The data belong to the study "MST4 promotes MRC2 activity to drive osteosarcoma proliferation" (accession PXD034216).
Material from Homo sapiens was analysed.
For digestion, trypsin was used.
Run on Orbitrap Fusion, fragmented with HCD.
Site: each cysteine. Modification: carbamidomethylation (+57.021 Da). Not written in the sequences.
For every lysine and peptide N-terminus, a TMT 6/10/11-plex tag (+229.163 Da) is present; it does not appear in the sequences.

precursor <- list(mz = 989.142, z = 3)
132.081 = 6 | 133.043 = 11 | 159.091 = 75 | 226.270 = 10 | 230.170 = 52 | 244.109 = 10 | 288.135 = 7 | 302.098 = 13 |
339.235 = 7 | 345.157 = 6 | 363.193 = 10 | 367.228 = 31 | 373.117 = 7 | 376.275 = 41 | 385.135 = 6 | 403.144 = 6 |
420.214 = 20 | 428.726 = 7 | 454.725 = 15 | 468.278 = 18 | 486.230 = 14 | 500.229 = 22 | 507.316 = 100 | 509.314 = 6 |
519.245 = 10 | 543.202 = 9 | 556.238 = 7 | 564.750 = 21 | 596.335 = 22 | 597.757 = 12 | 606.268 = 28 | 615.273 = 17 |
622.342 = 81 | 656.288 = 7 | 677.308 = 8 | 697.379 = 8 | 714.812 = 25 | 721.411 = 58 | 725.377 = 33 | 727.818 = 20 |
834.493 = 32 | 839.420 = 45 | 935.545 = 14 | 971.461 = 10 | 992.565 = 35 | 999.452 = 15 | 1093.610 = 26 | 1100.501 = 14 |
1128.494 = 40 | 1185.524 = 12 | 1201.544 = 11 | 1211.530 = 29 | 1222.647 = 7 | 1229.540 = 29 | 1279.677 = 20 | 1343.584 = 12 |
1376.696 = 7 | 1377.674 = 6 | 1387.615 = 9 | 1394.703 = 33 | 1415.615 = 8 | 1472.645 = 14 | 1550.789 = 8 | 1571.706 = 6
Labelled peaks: 376.275: y1, 507.316: y2, 622.342: y3, 721.411: y4, 834.493: y5, 935.545: y6, 992.565: y7, 1093.610: y8, 1222.647: y9, 1279.677: y10, 1394.703: y11, 1550.789: y13, 367.228: b1, 468.278: b2, 596.335: b3, 725.377: b4, 363.193: b4^2, 839.420: b5, 420.214: b5^2, 999.452: b6, 500.229: b6^2, 1128.494: b7, 564.750: b7^2, 1229.540: b8, 615.273: b8^2, 1415.615: b9, 1472.645: b10, 1571.706: b11, 1376.696: y11-H2O, 1377.674: y11-NH3, 556.238: b7-NH3^2, 1211.530: b8-H2O, 606.268: b8-H2O^2, 727.818: b10-H2O^2, 339.235: a1, 697.379: a4, 971.461: a6, 1100.501: a7, 1201.544: a8, 244.109: int(WG), 288.135: int(TW), 302.098: int(N(deam)GE), 345.157: int(TWG), 403.144: int(N(deam)GET), 133.043: immonium C(cam), 159.091: immonium W, 230.170: intact tag
Rank 1: HTQENCETWGVN(deam)GETGTLVDMK (98%)
Modifications: deamidation on N12
Calculated monoisotopic mass: 2964.3999 Da
Matched intensity: 87%
Bond coverage: 21 of 21
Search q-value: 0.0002
Organism: Homo sapiens
Order not fixed by the main ion series: none